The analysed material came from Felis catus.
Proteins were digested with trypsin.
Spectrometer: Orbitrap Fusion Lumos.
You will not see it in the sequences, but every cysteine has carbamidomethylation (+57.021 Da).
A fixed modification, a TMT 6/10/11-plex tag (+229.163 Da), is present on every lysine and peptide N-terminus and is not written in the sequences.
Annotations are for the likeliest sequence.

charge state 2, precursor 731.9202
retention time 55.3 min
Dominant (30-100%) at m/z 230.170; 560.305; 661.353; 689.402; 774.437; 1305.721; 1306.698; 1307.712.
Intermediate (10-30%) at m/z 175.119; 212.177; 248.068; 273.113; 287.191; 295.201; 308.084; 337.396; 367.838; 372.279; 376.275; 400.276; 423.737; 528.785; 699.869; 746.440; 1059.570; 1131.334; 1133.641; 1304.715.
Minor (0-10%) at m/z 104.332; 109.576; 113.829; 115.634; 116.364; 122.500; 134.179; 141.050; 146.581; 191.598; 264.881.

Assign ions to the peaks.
{"230.170": "tag ion", "287.191": "b1", "372.279": "a2", "376.275": "y1", "400.276": "b2", "560.305": "b3", "661.353": "b4", "689.402": "y4", "746.440": "a5", "774.437": "b5"}

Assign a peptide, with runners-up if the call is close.
GLCTLPSEK
Assignment confidence: 99%
Alternative assignments: none close

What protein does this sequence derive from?
Flavin-containing monooxygenase (FMO2, A0ABI7WAJ9), residues 397 to 405.

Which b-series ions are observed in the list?
b1, b2, b3, b4 and b5.

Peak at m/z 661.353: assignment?
Peak m/z 661.353 -> b4: the first 4 residues (GLCT), charge 1+.